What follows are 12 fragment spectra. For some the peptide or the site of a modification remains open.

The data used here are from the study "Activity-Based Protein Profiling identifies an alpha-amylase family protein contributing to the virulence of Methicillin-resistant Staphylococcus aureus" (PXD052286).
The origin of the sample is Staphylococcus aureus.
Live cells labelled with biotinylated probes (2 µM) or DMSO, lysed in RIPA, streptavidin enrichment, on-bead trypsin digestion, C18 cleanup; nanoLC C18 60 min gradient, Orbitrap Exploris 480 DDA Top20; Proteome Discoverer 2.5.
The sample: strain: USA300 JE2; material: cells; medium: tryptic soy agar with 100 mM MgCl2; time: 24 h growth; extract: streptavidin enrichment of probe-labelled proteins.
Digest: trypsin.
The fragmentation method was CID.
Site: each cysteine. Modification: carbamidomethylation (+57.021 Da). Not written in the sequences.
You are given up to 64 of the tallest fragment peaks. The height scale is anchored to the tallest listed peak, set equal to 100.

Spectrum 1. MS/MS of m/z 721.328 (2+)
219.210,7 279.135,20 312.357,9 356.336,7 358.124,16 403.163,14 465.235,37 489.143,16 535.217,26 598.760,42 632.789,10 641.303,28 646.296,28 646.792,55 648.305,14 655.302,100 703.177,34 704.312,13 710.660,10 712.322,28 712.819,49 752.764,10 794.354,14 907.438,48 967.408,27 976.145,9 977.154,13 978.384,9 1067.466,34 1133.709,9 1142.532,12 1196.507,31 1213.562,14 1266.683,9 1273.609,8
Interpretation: NNAGTGHAALCELN
Confidence in the match: 99%
Modifications: only the fixed ones; Calculated mass: 1440.6416 Da; Share of listed intensity explained: 63%; Cleavages seen: 7 of 13; Protein: Probable malate:quinone oxidoreductase 2 (mqo2, P65424); Measured neutral mass: 1440.641 Da
Fragment annotation:
219.210,7[?] 279.135,20[?] 312.357,9[?] 356.336,7[?] 358.124,16[?] 403.163,14[internal-LCE] 465.235,37[?] 489.143,16[?] 535.217,26[y4+] 598.760,42[b12++] 632.789,10[?] 641.303,28[?] 646.296,28[b13-H2O++] 646.792,55[b13-NH3++] 648.305,14[y5+] 655.302,100[b13++] 703.177,34[?] 704.312,13[?] 710.660,10[?] 712.322,28[precursor-H2O++] 712.819,49[precursor-NH3++] 752.764,10[?] 794.354,14[b9+] 907.438,48[b10+] 967.408,27[?] 976.145,9[?] 977.154,13[?] 978.384,9[?] 1067.466,34[b11+] 1133.709,9[?] 1142.532,12[y11+] 1196.507,31[b12+] 1213.562,14[y12+] 1266.683,9[?] 1273.609,8[?]

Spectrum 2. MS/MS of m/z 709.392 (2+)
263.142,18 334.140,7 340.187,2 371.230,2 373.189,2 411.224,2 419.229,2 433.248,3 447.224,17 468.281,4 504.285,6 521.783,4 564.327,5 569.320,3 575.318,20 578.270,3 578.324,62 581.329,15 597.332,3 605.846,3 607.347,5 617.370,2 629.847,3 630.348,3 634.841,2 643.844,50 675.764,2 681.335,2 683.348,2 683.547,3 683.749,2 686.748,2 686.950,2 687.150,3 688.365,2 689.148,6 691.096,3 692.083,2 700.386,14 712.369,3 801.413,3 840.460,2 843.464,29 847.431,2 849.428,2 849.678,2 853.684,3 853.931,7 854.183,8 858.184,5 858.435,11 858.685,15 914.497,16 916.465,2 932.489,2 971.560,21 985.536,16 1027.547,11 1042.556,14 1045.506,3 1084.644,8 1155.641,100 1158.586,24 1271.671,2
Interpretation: GFEIKPEIAGLML
Confidence in the match: 99%
Modifications: none; Calculated mass: 1416.7687 Da; Share of listed intensity explained: 74%; Cleavages seen: 10 of 12; Protein: Probable manganese-dependent inorganic pyrophosphatase (ppaC, P65752); Measured neutral mass: 1416.769 Da
Fragment annotation:
263.142,18[y2+] 334.140,7[b3+] 340.187,2[internal-PEI] 371.230,2[internal-EIK] 373.189,2[internal-AGLM] 411.224,2[internal-PEIA] 419.229,2[a4+] 433.248,3[y4+] 447.224,17[b4+] 468.281,4[internal-EIKP] 504.285,6[y5+] 521.783,4[b10++] 564.327,5[?] 569.320,3[b11-H2O++] 575.318,20[b5+] 578.270,3[?] 578.324,62[b11++] 581.329,15[internal-PEIAGL] 597.332,3[?] 605.846,3[?] 607.347,5[y11++] 617.370,2[y6+] 629.847,3[?] 630.348,3[?] 634.841,2[b12-H2O++] 643.844,50[b12++] 675.764,2[?] 681.335,2[?] 683.348,2[?] 683.547,3[?] 683.749,2[?] 686.748,2[?] 686.950,2[?] 687.150,3[?] 688.365,2[?] 689.148,6[?] 691.096,3[?] 692.083,2[?] 700.386,14[precursor-H2O++] 712.369,3[?] 801.413,3[b7+] 840.460,2[?] 843.464,29[y8+] 847.431,2[?] 849.428,2[?] 849.678,2[?] 853.684,3[?] 853.931,7[?] 854.183,8[?] 858.184,5[?] 858.435,11[?] 858.685,15[?] 914.497,16[b8+] 916.465,2[?] 932.489,2[?] 971.560,21[y9+] 985.536,16[b9+] 1027.547,11[?] 1042.556,14[b10+] 1045.506,3[?] 1084.644,8[y10+] 1155.641,100[b11+] 1158.586,24[?] 1271.671,2[?]

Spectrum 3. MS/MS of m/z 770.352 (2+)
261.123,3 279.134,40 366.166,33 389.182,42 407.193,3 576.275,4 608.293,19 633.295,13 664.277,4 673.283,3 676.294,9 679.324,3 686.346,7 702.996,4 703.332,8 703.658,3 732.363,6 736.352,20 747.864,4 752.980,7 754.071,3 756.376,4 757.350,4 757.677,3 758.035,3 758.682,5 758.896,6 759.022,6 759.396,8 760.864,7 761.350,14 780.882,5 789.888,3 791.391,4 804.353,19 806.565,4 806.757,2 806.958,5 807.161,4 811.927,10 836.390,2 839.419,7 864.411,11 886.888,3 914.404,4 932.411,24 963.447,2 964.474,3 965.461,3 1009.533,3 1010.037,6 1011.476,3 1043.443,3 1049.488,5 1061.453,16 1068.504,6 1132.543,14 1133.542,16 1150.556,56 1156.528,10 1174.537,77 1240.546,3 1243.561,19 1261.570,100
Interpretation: LDAGDGFQGAEISPY
Confidence in the match: 99%
Modifications: none; Calculated mass: 1538.6889 Da; Share of listed intensity explained: 58%; Cleavages seen: 10 of 14; Protein: Pyruvate carboxylase (pycA, A0A0H3JRU9); Measured neutral mass: 1538.689 Da
Fragment annotation:
261.123,3[y2-H2O+] 279.134,40[y2+] 366.166,33[y3+] 389.182,42[?] 407.193,3[?] 576.275,4[?] 608.293,19[y5+] 633.295,13[?] 664.277,4[?] 673.283,3[?] 676.294,9[b7+] 679.324,3[y6+] 686.346,7[?] 702.996,4[?] 703.332,8[?] 703.658,3[?] 732.363,6[?] 736.352,20[y7+] 747.864,4[?] 752.980,7[?] 754.071,3[?] 756.376,4[?] 757.350,4[?] 757.677,3[?] 758.035,3[?] 758.682,5[?] 758.896,6[?] 759.022,6[?] 759.396,8[?] 760.864,7[?] 761.350,14[precursor-H2O++] 780.882,5[?] 789.888,3[?] 791.391,4[?] 804.353,19[b8+] 806.565,4[?] 806.757,2[?] 806.958,5[?] 807.161,4[?] 811.927,10[?] 836.390,2[?] 839.419,7[?] 864.411,11[y8+] 886.888,3[?] 914.404,4[b10-H2O+] 932.411,24[b10+] 963.447,2[?] 964.474,3[?] 965.461,3[?] 1009.533,3[?] 1010.037,6[?] 1011.476,3[y9+] 1043.443,3[b11-H2O+] 1049.488,5[?] 1061.453,16[b11+] 1068.504,6[y10+] 1132.543,14[?] 1133.542,16[?] 1150.556,56[?] 1156.528,10[b12-H2O+] 1174.537,77[b12+] 1240.546,3[y12+] 1243.561,19[b13-H2O+] 1261.570,100[b13+]

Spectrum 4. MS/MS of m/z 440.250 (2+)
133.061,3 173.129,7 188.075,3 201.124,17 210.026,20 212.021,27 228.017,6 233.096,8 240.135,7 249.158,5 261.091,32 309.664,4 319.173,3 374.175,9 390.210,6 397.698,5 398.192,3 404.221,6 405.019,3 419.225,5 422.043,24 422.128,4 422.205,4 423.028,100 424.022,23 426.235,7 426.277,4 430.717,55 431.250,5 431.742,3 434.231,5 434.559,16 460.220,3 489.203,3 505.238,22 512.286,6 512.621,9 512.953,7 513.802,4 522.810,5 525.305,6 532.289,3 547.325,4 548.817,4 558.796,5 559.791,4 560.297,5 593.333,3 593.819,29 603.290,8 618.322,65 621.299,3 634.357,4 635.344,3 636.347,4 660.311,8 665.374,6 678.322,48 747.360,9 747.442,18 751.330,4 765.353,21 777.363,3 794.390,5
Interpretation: unidentified
Measured neutral mass: 878.485 Da

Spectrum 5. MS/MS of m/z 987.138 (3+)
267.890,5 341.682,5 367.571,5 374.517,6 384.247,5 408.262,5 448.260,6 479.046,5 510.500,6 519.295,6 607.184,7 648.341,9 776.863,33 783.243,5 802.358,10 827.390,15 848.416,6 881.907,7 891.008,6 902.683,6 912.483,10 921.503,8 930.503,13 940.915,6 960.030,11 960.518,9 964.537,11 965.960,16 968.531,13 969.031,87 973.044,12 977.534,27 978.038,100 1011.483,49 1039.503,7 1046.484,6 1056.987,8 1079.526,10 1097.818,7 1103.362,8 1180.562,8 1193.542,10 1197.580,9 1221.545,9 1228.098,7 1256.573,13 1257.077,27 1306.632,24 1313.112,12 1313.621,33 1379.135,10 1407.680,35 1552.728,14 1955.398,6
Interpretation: SEN[Deamidated]GVISNPFFLTPEESVYEAEALMGK
Confidence in the match: 65%
Could also be: SENGVISN[Deamidated]PFFLTPEESVYEAEALMGK - 20%
Too few site-determining ions to place the modification firmly.
Protein: Inosine-5'-monophosphate dehydrogenase (guaB, P65169); Measured neutral mass: 2958.392 Da
Fragment annotation for the first candidate:
267.890,5[?] 341.682,5[?] 367.571,5[?] 374.517,6[?] 384.247,5[?] 408.262,5[?] 448.260,6[y4+] 479.046,5[?] 510.500,6[?] 519.295,6[y5+] 607.184,7[?] 648.341,9[y6+] 776.863,33[y14++] 783.243,5[?] 802.358,10[b8+] 827.390,15[y15++] 848.416,6[y8+] 881.907,7[?] 891.008,6[?] 902.683,6[?] 912.483,10[?] 921.503,8[?] 930.503,13[?] 940.915,6[?] 960.030,11[?] 960.518,9[?] 964.537,11[?] 965.960,16[?] 968.531,13[?] 969.031,87[?] 973.044,12[?] 977.534,27[?] 978.038,100[?] 1011.483,49[y9+] 1039.503,7[?] 1046.484,6[b10+] 1056.987,8[?] 1079.526,10[y19++] 1097.818,7[?] 1103.362,8[?] 1180.562,8[y11-NH3+] 1193.542,10[b11+] 1197.580,9[y11+] 1221.545,9[?] 1228.098,7[y22-NH3++] 1256.573,13[?] 1257.077,27[?] 1306.632,24[b12+] 1313.112,12[?] 1313.621,33[?] 1379.135,10[?] 1407.680,35[b13+] 1552.728,14[y14+] 1955.398,6[?]

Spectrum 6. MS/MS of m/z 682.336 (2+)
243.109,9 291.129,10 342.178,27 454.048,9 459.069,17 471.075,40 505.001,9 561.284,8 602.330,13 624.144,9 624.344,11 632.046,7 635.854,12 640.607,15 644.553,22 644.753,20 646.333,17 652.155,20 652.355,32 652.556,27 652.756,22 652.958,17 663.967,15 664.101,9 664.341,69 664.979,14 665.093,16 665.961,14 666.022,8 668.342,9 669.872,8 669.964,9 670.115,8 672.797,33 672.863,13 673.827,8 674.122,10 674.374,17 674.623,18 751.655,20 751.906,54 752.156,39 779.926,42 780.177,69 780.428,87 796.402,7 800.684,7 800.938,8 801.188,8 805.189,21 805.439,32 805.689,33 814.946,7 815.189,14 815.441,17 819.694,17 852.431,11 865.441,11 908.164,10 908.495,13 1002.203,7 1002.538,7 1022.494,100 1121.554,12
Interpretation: NQVPEGAPFGGYK
Confidence in the match: 50%
Measured neutral mass: 1362.657 Da
Fragment annotation:
243.109,9[b2+] 291.129,10[?] 342.178,27[b3+] 454.048,9[?] 459.069,17[?] 471.075,40[?] 505.001,9[?] 561.284,8[y11++] 602.330,13[?] 624.144,9[?] 624.344,11[?] 632.046,7[?] 635.854,12[?] 640.607,15[?] 644.553,22[?] 644.753,20[?] 646.333,17[?] 652.155,20[?] 652.355,32[?] 652.556,27[?] 652.756,22[?] 652.958,17[?] 663.967,15[?] 664.101,9[?] 664.341,69[?] 664.979,14[?] 665.093,16[?] 665.961,14[?] 666.022,8[?] 668.342,9[y6+] 669.872,8[?] 669.964,9[?] 670.115,8[?] 672.797,33[?] 672.863,13[?] 673.827,8[precursor-NH3++] 674.122,10[?] 674.374,17[?] 674.623,18[?] 751.655,20[?] 751.906,54[?] 752.156,39[?] 779.926,42[?] 780.177,69[?] 780.428,87[?] 796.402,7[y8+] 800.684,7[?] 800.938,8[?] 801.188,8[?] 805.189,21[?] 805.439,32[?] 805.689,33[?] 814.946,7[?] 815.189,14[?] 815.441,17[?] 819.694,17[?] 852.431,11[?] 865.441,11[?] 908.164,10[?] 908.495,13[?] 1002.203,7[?] 1002.538,7[?] 1022.494,100[y10+] 1121.554,12[y11+]

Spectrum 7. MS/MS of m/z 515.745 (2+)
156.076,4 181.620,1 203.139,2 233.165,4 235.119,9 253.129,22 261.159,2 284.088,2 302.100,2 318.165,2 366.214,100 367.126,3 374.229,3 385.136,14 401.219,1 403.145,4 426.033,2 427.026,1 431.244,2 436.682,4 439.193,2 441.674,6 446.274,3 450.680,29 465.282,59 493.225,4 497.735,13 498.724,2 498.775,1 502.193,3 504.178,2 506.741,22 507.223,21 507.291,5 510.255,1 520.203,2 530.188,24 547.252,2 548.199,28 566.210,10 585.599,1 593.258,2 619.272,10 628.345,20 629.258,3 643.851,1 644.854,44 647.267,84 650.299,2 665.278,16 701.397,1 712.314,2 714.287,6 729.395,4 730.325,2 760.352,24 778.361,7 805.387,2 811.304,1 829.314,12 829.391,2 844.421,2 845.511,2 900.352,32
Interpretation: EGDTYVIPH
Confidence in the match: 99%
Modifications: none; Calculated mass: 1029.4767 Da; Share of listed intensity explained: 61%; Cleavages seen: 7 of 8; Protein: Glutamine--fructose-6-phosphate aminotransferase [isomerizing] (glmS, P64227); Measured neutral mass: 1029.475 Da
Fragment annotation:
156.076,4[y1+] 181.620,1[?] 203.139,2[?] 233.165,4[?] 235.119,9[y2-H2O+] 253.129,22[y2+] 261.159,2[?] 284.088,2[b3-H2O+] 302.100,2[b3+] 318.165,2[?] 366.214,100[y3+] 367.126,3[?] 374.229,3[?] 385.136,14[b4-H2O+] 401.219,1[?] 403.145,4[b4+] 426.033,2[?] 427.026,1[?] 431.244,2[?] 436.682,4[?] 439.193,2[?] 441.674,6[?] 446.274,3[?] 450.680,29[?] 465.282,59[y4+] 493.225,4[?] 497.735,13[?] 498.724,2[?] 498.775,1[?] 502.193,3[?] 504.178,2[?] 506.741,22[precursor-H2O++] 507.223,21[?] 507.291,5[?] 510.255,1[?] 520.203,2[?] 530.188,24[?] 547.252,2[?] 548.199,28[b5-H2O+] 566.210,10[b5+] 585.599,1[?] 593.258,2[?] 619.272,10[?] 628.345,20[y5+] 629.258,3[?] 643.851,1[?] 644.854,44[?] 647.267,84[b6-H2O+] 650.299,2[?] 665.278,16[b6+] 701.397,1[?] 712.314,2[?] 714.287,6[?] 729.395,4[y6+] 730.325,2[?] 760.352,24[b7-H2O+] 778.361,7[b7+] 805.387,2[?] 811.304,1[?] 829.314,12[?] 829.391,2[?] 844.421,2[y7+] 845.511,2[?] 900.352,32[?]

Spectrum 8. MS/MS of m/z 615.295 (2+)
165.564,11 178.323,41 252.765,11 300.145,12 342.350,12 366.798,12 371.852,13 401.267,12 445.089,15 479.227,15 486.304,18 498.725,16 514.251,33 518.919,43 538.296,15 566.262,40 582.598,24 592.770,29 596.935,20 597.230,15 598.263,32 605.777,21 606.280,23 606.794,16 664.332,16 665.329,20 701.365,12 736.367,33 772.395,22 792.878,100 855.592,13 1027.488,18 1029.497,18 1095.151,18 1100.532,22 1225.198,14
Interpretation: TTYQAVSGSGMK
Confidence in the match: 90%
Modifications: none; Calculated mass: 1228.5758 Da; Share of listed intensity explained: 22%; Cleavages seen: 5 of 11; Measured neutral mass: 1228.575 Da
Fragment annotation:
165.564,11[?] 178.323,41[?] 252.765,11[?] 300.145,12[?] 342.350,12[?] 366.798,12[?] 371.852,13[?] 401.267,12[?] 445.089,15[?] 479.227,15[y5+] 486.304,18[?] 498.725,16[?] 514.251,33[y10++] 518.919,43[?] 538.296,15[?] 566.262,40[y6+] 582.598,24[?] 592.770,29[?] 596.935,20[?] 597.230,15[?] 598.263,32[?] 605.777,21[?] 606.280,23[?] 606.794,16[?] 664.332,16[b6+] 665.329,20[y7+] 701.365,12[?] 736.367,33[y8+] 772.395,22[?] 792.878,100[?] 855.592,13[?] 1027.488,18[y10+] 1029.497,18[?] 1095.151,18[?] 1100.532,22[?] 1225.198,14[?]

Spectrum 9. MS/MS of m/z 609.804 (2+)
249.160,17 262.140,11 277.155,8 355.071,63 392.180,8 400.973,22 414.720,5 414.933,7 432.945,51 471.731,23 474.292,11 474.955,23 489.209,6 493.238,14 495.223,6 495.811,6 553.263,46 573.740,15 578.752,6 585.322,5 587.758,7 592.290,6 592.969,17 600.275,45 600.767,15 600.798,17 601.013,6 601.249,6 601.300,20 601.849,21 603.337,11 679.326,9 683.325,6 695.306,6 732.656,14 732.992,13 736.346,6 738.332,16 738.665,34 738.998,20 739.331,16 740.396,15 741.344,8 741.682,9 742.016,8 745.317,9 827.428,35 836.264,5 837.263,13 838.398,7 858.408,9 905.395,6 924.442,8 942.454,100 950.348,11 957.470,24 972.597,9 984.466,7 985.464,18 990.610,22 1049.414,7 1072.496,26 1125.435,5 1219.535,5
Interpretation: LYDSHELVDK
Confidence in the match: 99%
Modifications: none; Calculated mass: 1217.5928 Da; Share of listed intensity explained: 39%; Cleavages seen: 9 of 9; Measured neutral mass: 1217.593 Da
Fragment annotation:
249.160,17[a2+] 262.140,11[y2+] 277.155,8[b2+] 355.071,63[?] 392.180,8[b3+] 400.973,22[?] 414.720,5[?] 414.933,7[?] 432.945,51[?] 471.731,23[y8++] 474.292,11[y4+] 474.955,23[?] 489.209,6[?] 493.238,14[?] 495.223,6[?] 495.811,6[?] 553.263,46[y9++] 573.740,15[?] 578.752,6[?] 585.322,5[y5-H2O+] 587.758,7[?] 592.290,6[?] 592.969,17[?] 600.275,45[?] 600.767,15[?] 600.798,17[precursor-H2O++] 601.013,6[?] 601.249,6[?] 601.300,20[precursor-H2O++ isotope] 601.849,21[?] 603.337,11[y5+] 679.326,9[?] 683.325,6[?] 695.306,6[?] 732.656,14[?] 732.992,13[?] 736.346,6[?] 738.332,16[?] 738.665,34[?] 738.998,20[?] 739.331,16[?] 740.396,15[y6+] 741.344,8[?] 741.682,9[?] 742.016,8[?] 745.317,9[b6+] 827.428,35[y7+] 836.264,5[?] 837.263,13[?] 838.398,7[?] 858.408,9[b7+] 905.395,6[?] 924.442,8[y8-H2O+] 942.454,100[y8+] 950.348,11[?] 957.470,24[b8+] 972.597,9[?] 984.466,7[?] 985.464,18[?] 990.610,22[?] 1049.414,7[?] 1072.496,26[b9+] 1125.435,5[?] 1219.535,5[?]

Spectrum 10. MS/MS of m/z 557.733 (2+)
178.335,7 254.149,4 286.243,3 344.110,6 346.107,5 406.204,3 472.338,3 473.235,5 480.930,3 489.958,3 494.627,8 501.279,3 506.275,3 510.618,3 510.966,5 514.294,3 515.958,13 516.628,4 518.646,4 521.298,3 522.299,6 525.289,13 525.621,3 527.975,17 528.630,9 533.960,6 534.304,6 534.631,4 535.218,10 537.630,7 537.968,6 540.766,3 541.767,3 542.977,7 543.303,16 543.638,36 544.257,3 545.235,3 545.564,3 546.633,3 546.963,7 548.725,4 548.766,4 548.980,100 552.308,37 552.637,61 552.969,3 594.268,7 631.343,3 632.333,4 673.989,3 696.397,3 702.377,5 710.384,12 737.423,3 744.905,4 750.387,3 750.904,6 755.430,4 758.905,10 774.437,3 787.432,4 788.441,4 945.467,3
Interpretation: AGNDYGMGSSR
Confidence in the match: 45%
Measured neutral mass: 1113.451 Da
Fragment annotation:
178.335,7[?] 254.149,4[?] 286.243,3[?] 344.110,6[?] 346.107,5[?] 406.204,3[y4+] 472.338,3[?] 473.235,5[?] 480.930,3[?] 489.958,3[?] 494.627,8[?] 501.279,3[?] 506.275,3[?] 510.618,3[?] 510.966,5[?] 514.294,3[?] 515.958,13[?] 516.628,4[?] 518.646,4[?] 521.298,3[?] 522.299,6[?] 525.289,13[?] 525.621,3[?] 527.975,17[?] 528.630,9[?] 533.960,6[?] 534.304,6[?] 534.631,4[?] 535.218,10[?] 537.630,7[?] 537.968,6[?] 540.766,3[?] 541.767,3[?] 542.977,7[?] 543.303,16[?] 543.638,36[?] 544.257,3[?] 545.235,3[?] 545.564,3[?] 546.633,3[?] 546.963,7[?] 548.725,4[precursor-H2O++] 548.766,4[?] 548.980,100[?] 552.308,37[?] 552.637,61[?] 552.969,3[?] 594.268,7[y6+] 631.343,3[?] 632.333,4[?] 673.989,3[?] 696.397,3[?] 702.377,5[?] 710.384,12[?] 737.423,3[?] 744.905,4[?] 750.387,3[?] 750.904,6[?] 755.430,4[?] 758.905,10[?] 774.437,3[?] 787.432,4[?] 788.441,4[?] 945.467,3[?]

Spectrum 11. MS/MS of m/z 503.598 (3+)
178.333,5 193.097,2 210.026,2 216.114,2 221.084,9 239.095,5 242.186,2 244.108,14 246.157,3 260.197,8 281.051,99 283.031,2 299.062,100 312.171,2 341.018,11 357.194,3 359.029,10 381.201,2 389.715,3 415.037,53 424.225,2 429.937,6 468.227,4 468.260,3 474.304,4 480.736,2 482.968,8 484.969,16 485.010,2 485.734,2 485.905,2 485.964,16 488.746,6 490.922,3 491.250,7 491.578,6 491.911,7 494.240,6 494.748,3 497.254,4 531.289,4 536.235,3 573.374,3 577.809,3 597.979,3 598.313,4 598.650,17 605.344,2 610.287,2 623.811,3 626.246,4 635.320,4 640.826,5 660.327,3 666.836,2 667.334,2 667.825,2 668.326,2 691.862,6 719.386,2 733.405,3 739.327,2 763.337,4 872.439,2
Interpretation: RIFSTNQENELR isolated at M+2
Confidence in the match: 35%
Measured neutral mass: 1507.772 Da (M+2 peak)
Fragment annotation:
178.333,5[?] 193.097,2[?] 210.026,2[?] 216.114,2[?] 221.084,9[?] 239.095,5[?] 242.186,2[?] 244.108,14[?] 246.157,3[?] 260.197,8[?] 281.051,99[?] 283.031,2[?] 299.062,100[?] 312.171,2[?] 341.018,11[?] 357.194,3[?] 359.029,10[?] 381.201,2[?] 389.715,3[?] 415.037,53[?] 424.225,2[b7++] 429.937,6[?] 468.227,4[?] 468.260,3[?] 474.304,4[?] 480.736,2[?] 482.968,8[?] 484.969,16[?] 485.010,2[?] 485.734,2[?] 485.905,2[?] 485.964,16[?] 488.746,6[b8++] 490.922,3[?] 491.250,7[?] 491.578,6[?] 491.911,7[?] 494.240,6[?] 494.748,3[?] 497.254,4[precursor-NH3+++] 531.289,4[y4+] 536.235,3[?] 573.374,3[?] 577.809,3[?] 597.979,3[?] 598.313,4[?] 598.650,17[?] 605.344,2[b5+] 610.287,2[b10++] 623.811,3[?] 626.246,4[?] 635.320,4[?] 640.826,5[?] 660.327,3[y5+] 666.836,2[b11++] 667.334,2[y11-NH3++] 667.825,2[?] 668.326,2[?] 691.862,6[?] 719.386,2[b6+] 733.405,3[?] 739.327,2[?] 763.337,4[?] 872.439,2[?]

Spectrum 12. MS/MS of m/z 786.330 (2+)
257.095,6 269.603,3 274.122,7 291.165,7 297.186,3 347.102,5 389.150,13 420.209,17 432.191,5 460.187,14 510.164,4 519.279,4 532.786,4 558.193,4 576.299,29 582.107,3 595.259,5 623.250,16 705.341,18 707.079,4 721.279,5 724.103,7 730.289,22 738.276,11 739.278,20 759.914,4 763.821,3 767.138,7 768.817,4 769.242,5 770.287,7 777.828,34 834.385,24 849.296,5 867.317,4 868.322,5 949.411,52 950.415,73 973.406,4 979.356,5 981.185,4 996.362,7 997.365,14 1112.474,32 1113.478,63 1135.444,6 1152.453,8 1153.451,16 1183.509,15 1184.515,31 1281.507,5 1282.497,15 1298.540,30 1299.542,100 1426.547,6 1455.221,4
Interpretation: LCDAYDEEGVEGSK
Confidence in the match: 99%
Modifications: only the fixed ones; Calculated mass: 1570.6457 Da; Share of listed intensity explained: 40%; Cleavages seen: 10 of 13; Protein: Glycine--tRNA ligase (glyQS, P67034); Measured neutral mass: 1570.645 Da
Fragment annotation:
257.095,6[?] 269.603,3[?] 274.122,7[b2+] 291.165,7[y3+] 297.186,3[?] 347.102,5[internal-CDA] 389.150,13[b3+] 420.209,17[y4+] 432.191,5[a4+] 460.187,14[b4+] 510.164,4[internal-CDAY] 519.279,4[y5+] 532.786,4[?] 558.193,4[?] 576.299,29[y6+] 582.107,3[?] 595.259,5[a5+] 623.250,16[b5+] 705.341,18[y7+] 707.079,4[?] 721.279,5[y13-NH3++] 724.103,7[?] 730.289,22[?] 738.276,11[b6+] 739.278,20[?] 759.914,4[?] 763.821,3[?] 767.138,7[?] 768.817,4[?] 769.242,5[?] 770.287,7[?] 777.828,34[?] 834.385,24[y8+] 849.296,5[?] 867.317,4[b7+] 868.322,5[?] 949.411,52[y9+] 950.415,73[?] 973.406,4[?] 979.356,5[?] 981.185,4[?] 996.362,7[b8+] 997.365,14[?] 1112.474,32[y10+] 1113.478,63[?] 1135.444,6[?] 1152.453,8[b10+] 1153.451,16[?] 1183.509,15[y11+] 1184.515,31[?] 1281.507,5[?] 1282.497,15[?] 1298.540,30[y12+] 1299.542,100[?] 1426.547,6[?] 1455.221,4[?]